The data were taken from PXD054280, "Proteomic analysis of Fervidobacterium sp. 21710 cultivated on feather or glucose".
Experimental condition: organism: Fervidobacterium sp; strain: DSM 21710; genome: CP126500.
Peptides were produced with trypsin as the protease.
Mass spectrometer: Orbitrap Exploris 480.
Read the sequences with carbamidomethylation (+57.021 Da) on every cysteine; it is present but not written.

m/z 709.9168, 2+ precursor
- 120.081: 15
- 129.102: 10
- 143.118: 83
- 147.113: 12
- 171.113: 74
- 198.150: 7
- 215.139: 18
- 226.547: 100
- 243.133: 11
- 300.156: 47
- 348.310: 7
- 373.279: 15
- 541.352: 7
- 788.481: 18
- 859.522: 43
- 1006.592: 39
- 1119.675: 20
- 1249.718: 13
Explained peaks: 147.113 is y1 +K; 373.279 is y3 +LI; 788.481 is y7; 859.522 is y8 +A; 1006.592 is y9 +F; 1119.675 is y10 +L; 171.113 is b2 +GI; 300.156 is b3 +E; 129.102 is y1-H2O; 143.118 is a2; 215.139 is internal-IE-CO; 243.133 is internal-IE; 120.081 is imm(F)
ID: GIELFATNSILIK
Assignment confidence: 99%
PTMs: none; Formula: C66H111N15O19; Monoisotopic mass: 1417.8181 Da; Precursor mass error: +0.7 ppm; Matched intensity: 75%; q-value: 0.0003; Observed mass: 1417.819 Da